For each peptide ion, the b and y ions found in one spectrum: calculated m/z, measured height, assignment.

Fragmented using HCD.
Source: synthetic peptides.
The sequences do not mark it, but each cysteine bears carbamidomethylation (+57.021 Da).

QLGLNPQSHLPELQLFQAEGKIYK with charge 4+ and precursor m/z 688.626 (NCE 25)
[147.1128,18] [y1]
[242.1499,26] [b2]
[299.1714,7] [b3]
[310.1761,8] [y2]
[404.7318,6] [y7++]
[412.2554,4] [b4]
[542.2953,22] [y9++]
[555.3066,9] [y14+++]
[593.3224,7] [b11++]
[598.8373,11] [y10++]
[608.3766,14] [y5]
[657.8437,17] [b12++]
[662.8666,7] [y11++]
[667.6983,10] [y17+++]
[710.3845,11] [y18+++]
[714.3857,22] [b13++]
[719.4086,6] [y12++]
[737.4192,31] [y6]
[742.7354,100] [y19+++]
[751.4097,7] [b7]
[778.4150,14] [b14++]
[780.7498,54] [y20+++]
[808.4564,53] [y7]
[832.4564,63] [y14++]
[834.9570,6] [b15++]
[837.4516,56] [y22+++]
[838.4418,24] [b8]
[888.9984,8] [y15++]
[936.5149,39] [y8]
[957.5278,10] [y16++]
[975.5007,8] [b9]
[1001.0438,6] [y17++]
[1083.5834,26] [y9]
[1113.5995,7] [y19++]
[1196.6674,11] [y10]

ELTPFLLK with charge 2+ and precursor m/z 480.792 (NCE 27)
[147.1128,13] [y1]
[243.1339,11] [b2]
[260.1969,13] [y2]
[309.2047,54] [y5++]
[344.1816,2] [b3]
[359.7285,20] [y6++]
[373.2809,10] [y3]
[520.3494,13] [y4]
[617.4021,100] [y5]
[718.4498,40] [y6]
[831.5339,2] [y7]

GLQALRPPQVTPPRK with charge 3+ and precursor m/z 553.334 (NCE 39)
[147.1128,23] [y1]
[171.1128,25] [b2]
[249.1634,6] [y4++]
[299.1714,17] [b3]
[299.6872,2] [y5++]
[303.2139,3] [y2]
[370.2085,6] [b4]
[400.2667,8] [y3]
[461.7771,5] [y8++]
[497.3195,35] [y4]
[510.3035,21] [y9++]
[581.3406,13] [b11++]
[588.3540,15] [y10++]
[598.3671,20] [y5]
[639.3937,2] [b6]
[644.8961,37] [y11++]
[680.4146,100] [y12++]
[697.4355,15] [y6]
[736.4464,20] [b7]
[744.4439,52] [y13++]
[825.4941,3] [y7]
[922.5469,5] [y8]
[1019.5997,33] [y9]

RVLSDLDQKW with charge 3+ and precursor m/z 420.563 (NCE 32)
[205.0972,22] [y1]
[256.1768,13] [b2]
[333.1921,13] [y2]
[369.2609,14] [b3]
[456.2929,12] [b4]
[571.3198,100] [b5]
[576.2776,10] [y4]
[684.4039,5] [b6]
[799.4308,8] [b7]

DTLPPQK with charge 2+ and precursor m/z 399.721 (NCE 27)
[147.1128,3] [y1]
[217.0819,19] [b2]
[235.1421,5] [y4++]
[275.1714,2] [y2]
[291.6841,2] [y5++]
[372.2242,15] [y3]
[469.2769,100] [y4]
[582.3610,22] [y5]

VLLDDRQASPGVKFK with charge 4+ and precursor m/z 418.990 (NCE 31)
[147.1128,10] [y1]
[213.1598,33] [b2]
[261.1759,1] [y4++]
[294.1812,27] [y2]
[326.2438,1] [b3]
[338.2130,88] [y6++]
[373.2207,2] [y10+++]
[381.7291,10] [y7++]
[411.5630,8] [y11+++]
[420.7323,1] [b7++]
[422.2762,20] [y3]
[449.9054,4] [y12+++]
[487.6001,15] [y13+++]
[521.3446,8] [y4]
[525.2947,3] [y14+++]
[578.3661,32] [y5]
[616.8409,31] [y11++]
[674.3544,100] [y12++]
[675.4188,90] [y6]
[730.8964,31] [y13++]
[762.4509,8] [y7]
[833.4880,1] [y8]

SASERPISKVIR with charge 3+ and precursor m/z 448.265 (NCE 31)
[159.0764,11] [b2]
[175.1190,9] [y1]
[246.1084,1] [b3]
[258.1868,1] [y4++]
[288.2030,2] [y2]
[301.7029,1] [y5++]
[314.6561,1] [b6++]
[371.1981,1] [b7++]
[387.2714,7] [y3]
[406.7713,1] [y7++]
[484.8218,5] [y8++]
[515.3664,2] [y4]
[531.2521,2] [b5]
[549.3431,6] [y9++]
[592.8591,100] [y10++]
[602.3984,5] [y5]
[628.3777,18] [y11++]
[715.4825,1] [y6]
[741.3890,2] [b7]
[812.5353,5] [y7]
[828.4210,1] [b8]

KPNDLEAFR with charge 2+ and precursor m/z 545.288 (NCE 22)
[175.1190,12] [y1]
[226.1550,19] [b2]
[322.1874,5] [y2]
[340.1979,4] [b3]
[393.2245,18] [y3]
[455.2249,21] [b4]
[481.2405,100] [y8++]
[522.2671,8] [y4]
[568.3090,4] [b5]
[635.3511,26] [y5]
[697.3515,12] [b6]
[750.3781,6] [y6]
[768.3887,4] [b7]
[864.4210,27] [y7]
[915.4570,9] [b8]
[961.4738,73] [y8]

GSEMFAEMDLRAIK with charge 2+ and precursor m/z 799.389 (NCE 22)
[145.0608,3] [b2]
[147.1128,82] [y1]
[260.1969,22] [y2]
[274.1034,36] [b3]
[331.2340,24] [y3]
[405.1439,27] [b4]
[487.3351,21] [y4]
[552.2123,29] [b5]
[597.3210,40] [y10++]
[600.4191,76] [y5]
[623.2494,25] [b6]
[634.2759,29] [b11++]
[662.8412,65] [y11++]
[669.7945,64] [b12++]
[715.4461,35] [y6]
[726.3365,27] [b13++]
[727.3625,44] [y12++]
[752.2920,25] [b7]
[846.4866,62] [y7]
[883.3325,15] [b8]
[975.5292,75] [y8]
[998.3594,28] [b9]
[1046.5663,100] [y9]
[1193.6348,52] [y10]
[1267.5446,14] [b11]
[1338.5817,44] [b12]
[1451.6658,68] [b13]

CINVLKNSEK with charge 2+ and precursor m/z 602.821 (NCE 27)
[147.1128,16] [y1]
[274.1220,31] [b2]
[276.1554,6] [y2]
[363.1874,2] [y3]
[388.1649,30] [b3]
[466.2640,15] [y8++]
[477.2303,15] [y4]
[487.2333,24] [b4]
[522.8060,10] [y9++]
[600.3174,6] [b5]
[605.3253,24] [y5]
[718.4094,48] [y6]
[817.4778,22] [y7]
[931.5208,100] [y8]
[1058.5299,8] [b9]

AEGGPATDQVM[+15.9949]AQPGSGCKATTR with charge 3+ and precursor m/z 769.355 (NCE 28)
[201.0870,40] [b2]
[315.1299,28] [b4]
[412.1827,11] [b5]
[483.2198,22] [b6]
[517.7560,96] [y10++]
[584.2675,16] [b7]
[690.8215,23] [y13++]
[740.3558,18] [y14++]
[804.3851,35] [y15++]
[861.8985,59] [y16++]
[912.4224,88] [y17++]
[947.9409,14] [y18++]
[996.4673,54] [y19++]
[1034.5048,62] [y10]
[1053.4888,100] [y21++]

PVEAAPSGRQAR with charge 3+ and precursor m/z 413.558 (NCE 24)
[175.1190,1] [y1]
[197.1284,9] [b2]
[326.1711,2] [b3]
[337.6883,1] [y6++]
[374.2146,1] [y3]
[386.2146,4] [y7++]
[397.2082,1] [b4]
[421.7332,4] [y8++]
[457.2518,18] [y9++]
[468.2453,1] [b5]
[521.7731,100] [y10++]
[532.7778,1] [b11++]
[571.3073,42] [y11++]
[771.4220,1] [y7]

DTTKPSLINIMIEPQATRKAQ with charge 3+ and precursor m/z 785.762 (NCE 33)
[147.0764,22] [y1]
[217.0819,9] [b2]
[218.1135,3] [y2]
[302.1823,1] [y5++]
[318.1296,1] [b3]
[337.7008,1] [y6++]
[346.2085,3] [y3]
[401.7301,2] [y7++]
[428.7424,4] [b8++]
[446.2245,3] [b4]
[450.2565,51] [y8++]
[485.7638,20] [b9++]
[502.3096,3] [y4]
[514.7778,4] [y9++]
[542.3058,16] [b10++]
[571.3198,3] [y10++]
[603.3573,7] [y5]
[607.8261,2] [b11++]
[636.8401,4] [y11++]
[674.3944,13] [y6]
[693.3821,1] [y12++]
[743.3934,14] [b7]
[750.4036,2] [y13++]
[777.4158,1] [b14++]
[802.4530,8] [y7]
[806.9456,3] [y14++]
[856.4775,13] [b8]
[899.5057,100] [y8]
[907.0037,1] [y16++]
[955.5300,17] [y17++]
[970.5204,34] [b9]
[1019.5775,1] [y18++]
[1028.5483,30] [y9]
[1083.6045,11] [b10]
[1141.6324,18] [y10]
[1214.6449,6] [b11]
[1272.6729,11] [y11]
[1385.7570,2] [y12]